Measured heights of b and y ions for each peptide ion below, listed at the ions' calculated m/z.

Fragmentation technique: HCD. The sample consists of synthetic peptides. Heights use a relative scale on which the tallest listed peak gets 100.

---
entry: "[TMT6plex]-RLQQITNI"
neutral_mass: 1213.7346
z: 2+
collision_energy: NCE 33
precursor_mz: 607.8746
masses: [132.102, 246.145, 347.193, 378.240, 386.271, 434.782, 460.277, 485.306, 542.327, 627.414, 755.473, 868.557, 969.604, 1083.647]
heights: [6, 24, 8, 15, 8, 30, 4, 42, 100, 7, 10, 18, 15, 5]
annotation: ["y1", "y2", "y3", "b4^2", "b1", "b5^2", "y4", "b6^2", "b7^2", "b3", "b4", "b5", "b6", "b7"]

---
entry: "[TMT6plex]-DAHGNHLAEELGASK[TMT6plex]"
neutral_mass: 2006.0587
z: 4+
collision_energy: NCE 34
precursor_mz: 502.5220
masses: [232.158, 267.676, 277.150, 287.810, 325.505, 345.197, 349.184, 362.682, 376.276, 392.198, 416.234, 431.212, 435.212, 463.308, 472.907, 487.754, 491.914, 523.272, 534.345, 553.293, 587.794, 591.366, 610.315, 652.315, 704.450, 708.857, 724.358, 737.368, 861.417, 974.501]
heights: [9, 3, 2, 1, 4, 6, 7, 2, 44, 13, 2, 61, 21, 100, 2, 41, 1, 39, 22, 4, 50, 53, 2, 82, 2, 6, 7, 16, 3, 1]
annotation: ["y2^2", "y3^2", "b3^2", "b6^3", "b7^3", "b1", "b8^3", "b5^2", "y1", "b9^3", "b2", "b6^2", "b10^3", "y2", "b11^3", "b7^2", "b12^3", "b8^2", "y3", "b3", "b9^2", "y4", "b4", "b10^2", "y5", "b11^2", "b5", "b12^2", "b6", "b7"]

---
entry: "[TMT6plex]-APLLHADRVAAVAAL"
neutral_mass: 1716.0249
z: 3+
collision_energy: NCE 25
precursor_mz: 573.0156
masses: [132.102, 203.139, 274.176, 301.207, 381.247, 416.766, 511.344, 547.309, 624.428, 637.383, 672.901, 722.435, 757.954, 793.472, 885.515, 956.552]
heights: [25, 33, 7, 3, 8, 3, 3, 3, 8, 7, 29, 56, 100, 49, 1, 4]
annotation: ["y1", "y2", "y3", "b1", "b5^2", "b6^2", "b3", "y11^2", "b4", "b10^2", "b11^2", "b12^2", "b13^2", "b14^2", "y9", "y10"]

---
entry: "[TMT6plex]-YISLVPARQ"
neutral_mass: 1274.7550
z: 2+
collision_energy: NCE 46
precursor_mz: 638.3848
masses: [147.076, 303.178, 374.215, 393.234, 442.272, 471.267, 506.318, 565.350, 570.336, 593.350, 683.420, 706.434, 770.452, 805.502, 883.536]
heights: [12, 6, 2, 58, 4, 23, 40, 10, 6, 100, 5, 45, 10, 15, 7]
annotation: ["y1", "y2", "y3", "b1", "y8^2", "y4", "b2", "b8^2", "y5", "b3", "y6", "b4", "y7", "b5", "y8"]